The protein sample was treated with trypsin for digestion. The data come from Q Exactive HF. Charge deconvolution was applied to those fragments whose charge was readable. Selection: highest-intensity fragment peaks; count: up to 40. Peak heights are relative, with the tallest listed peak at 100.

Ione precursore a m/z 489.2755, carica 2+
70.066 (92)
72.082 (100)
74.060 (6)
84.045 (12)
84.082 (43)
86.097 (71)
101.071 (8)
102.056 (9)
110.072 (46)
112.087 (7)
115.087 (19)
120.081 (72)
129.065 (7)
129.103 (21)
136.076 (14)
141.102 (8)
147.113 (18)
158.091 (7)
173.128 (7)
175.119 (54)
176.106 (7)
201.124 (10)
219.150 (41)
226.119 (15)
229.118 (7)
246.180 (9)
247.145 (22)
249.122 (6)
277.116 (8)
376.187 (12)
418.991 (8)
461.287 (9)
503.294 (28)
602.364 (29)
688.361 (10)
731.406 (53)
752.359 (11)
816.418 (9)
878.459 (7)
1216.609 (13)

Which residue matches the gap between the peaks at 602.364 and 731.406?
A gap of 129.042 fits glutamate (E), residue mass 129.043.

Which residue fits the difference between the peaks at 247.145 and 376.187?
The spacing comes out at 129.042. That corresponds to glutamate (E), residue mass 129.043.

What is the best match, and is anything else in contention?
- VFEVSAVAR (99%)

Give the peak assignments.
175.119 → y1
503.294 → y5
602.364 → y6
731.406 → y7
247.145 → b2
376.187 → b3
158.091 → y1-NH3
219.150 → a2
201.124 → internal-EV-CO
229.118 → internal-EV
249.122 → internal-FE-CO
277.116 → internal-FE
72.082 → V immonium
84.045 → E-H2O immonium
102.056 → E immonium
112.087 → R-NH3 immonium
120.081 → F immonium

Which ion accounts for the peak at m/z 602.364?
m/z: 602.364 | Ion: y6 | Description: the last 6 residues (VSAVAR), charge 1+

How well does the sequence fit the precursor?
The m/z calculates to 489.2744, so the error is +2.3 ppm.